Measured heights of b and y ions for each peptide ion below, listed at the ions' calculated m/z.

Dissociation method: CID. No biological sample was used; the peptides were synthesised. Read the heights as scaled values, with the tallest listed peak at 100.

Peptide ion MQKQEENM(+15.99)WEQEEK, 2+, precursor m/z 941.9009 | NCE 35
276.155,7 y(2)+
388.201,10 b(3)+
498.211,17 y(7)++
516.260,22 b(4)+
518.215,7 b(8)++
533.257,23 y(4)+
611.255,6 b(9)++
619.753,1 y(9)++
645.302,19 b(5)+
662.299,24 y(5)+
684.275,2 y(10)++
748.304,5 y(11)++
774.345,28 b(6)+
804.327,5 b(12)++
812.351,100 y(12)++
848.378,43 y(6)+
868.848,30 b(13)++
876.381,27 y(13)++
888.388,27 b(7)+
995.414,17 y(7)+
1035.423,17 b(8)+
1109.457,67 y(8)+
1221.503,18 b(9)+
1238.499,66 y(9)+
1350.545,39 b(10)+
1367.542,42 y(10)+
1478.604,39 b(11)+
1495.601,37 y(11)+
1607.646,19 b(12)+
1623.696,9 y(12)+
1736.689,8 b(13)+

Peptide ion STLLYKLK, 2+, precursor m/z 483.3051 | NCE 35
147.113,4 y(1)+
189.087,18 b(2)+
260.197,10 y(2)+
276.181,1 y(4)++
302.171,23 b(3)+
332.723,1 y(5)++
353.710,1 b(6)++
388.292,14 y(3)+
389.265,62 y(6)++
410.252,1 b(7)++
415.255,12 b(4)+
439.789,15 y(7)++
551.355,100 y(4)+
578.318,6 b(5)+
664.439,93 y(5)+
706.413,3 b(6)+
777.523,83 y(6)+
819.497,20 b(7)+
878.571,1 y(7)+

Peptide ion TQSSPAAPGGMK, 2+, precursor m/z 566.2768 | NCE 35
230.114,34 b(2)+
278.153,1 y(2)+
317.146,8 b(3)+
335.175,1 y(3)+
364.692,1 y(8)++
392.196,1 y(4)+
404.178,16 b(4)+
408.208,1 y(9)++
451.724,2 y(10)++
489.249,33 y(5)+
501.230,2 b(5)+
515.753,3 y(11)++
560.286,7 y(6)+
572.267,1 b(6)+
631.323,2 y(7)+
643.305,11 b(7)+
728.376,70 y(8)+
740.357,1 b(8)+
797.379,1 b(9)+
815.408,21 y(9)+
854.400,1 b(10)+
902.440,100 y(10)+
985.441,3 b(11)+

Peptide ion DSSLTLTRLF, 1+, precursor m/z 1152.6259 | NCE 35
403.182,1 b(4)+
435.271,1 y(3)+
504.230,1 b(5)+
536.319,1 y(4)+
617.314,1 b(6)+
649.403,1 y(5)+
718.362,1 b(7)+
750.451,1 y(6)+
863.535,1 y(7)+
874.463,15 b(8)+
950.567,2 y(8)+
987.547,9 b(9)+
1037.599,100 y(9)+

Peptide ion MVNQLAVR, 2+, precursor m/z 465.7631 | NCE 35
175.119,9 y(1)+
231.116,24 b(2)+
274.187,13 y(2)+
345.159,30 b(3)+
345.224,30 y(3)+
350.709,13 y(6)++
400.243,3 y(7)++
458.309,19 y(4)+
473.218,4 b(4)+
586.302,24 b(5)+
586.367,24 y(5)+
657.339,7 b(6)+
700.410,100 y(6)+
756.407,8 b(7)+
799.478,9 y(7)+

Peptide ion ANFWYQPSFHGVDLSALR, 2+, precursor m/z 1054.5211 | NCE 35
288.203,1 y(2)+
333.156,3 b(3)+
359.240,1 y(3)+
446.272,3 y(4)+
484.270,1 y(9)++
519.235,6 b(4)+
559.356,19 y(5)+
601.320,1 y(11)++
649.846,3 y(12)++
668.299,1 b(11)++
674.383,7 y(6)+
682.298,9 b(5)+
713.875,1 y(13)++
717.833,1 b(12)++
773.452,2 y(7)+
775.347,2 b(13)++
795.407,10 y(14)++
810.357,12 b(6)+
830.473,23 y(8)+
831.889,8 b(14)++
888.447,11 y(15)++
907.410,2 b(7)+
961.981,6 y(16)++
967.465,18 b(17)++
967.532,18 y(9)+
994.442,1 b(8)+
1019.003,4 y(17)++
1114.600,6 y(10)+
1141.510,2 b(9)+
1201.632,6 y(11)+
1278.569,8 b(10)+
1298.685,100 y(12)+
1335.591,2 b(11)+
1426.744,14 y(13)+
1434.659,5 b(12)+
1549.686,12 b(13)+
1589.807,9 y(14)+
1662.770,2 b(14)+
1749.802,1 b(15)+
1775.886,1 y(15)+
1820.839,1 b(16)+
1922.955,1 y(16)+
1933.923,2 b(17)+

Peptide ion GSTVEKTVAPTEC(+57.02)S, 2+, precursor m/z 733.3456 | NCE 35
246.108,1 b(3)+
266.081,3 y(2)+
345.177,1 b(4)+
352.185,1 b(7)++
395.123,2 y(3)+
437.237,1 b(9)++
474.219,2 b(5)+
485.764,1 b(10)++
496.171,1 y(4)+
536.288,1 b(11)++
561.261,1 y(10)++
593.224,100 y(5)+
600.809,2 b(12)++
602.314,2 b(6)+
610.795,1 y(11)++
661.319,1 y(12)++
664.261,50 y(6)+
680.824,11 b(13)++
703.362,3 b(7)+
763.329,2 y(7)+
802.430,39 b(8)+
864.377,5 y(8)+
873.468,98 b(9)+
970.520,2 b(10)+
992.472,4 y(9)+
1071.568,3 b(11)+
1121.514,5 y(10)+
1200.611,10 b(12)+
1220.583,1 y(11)+
1321.630,1 y(12)+
1360.641,1 b(13)+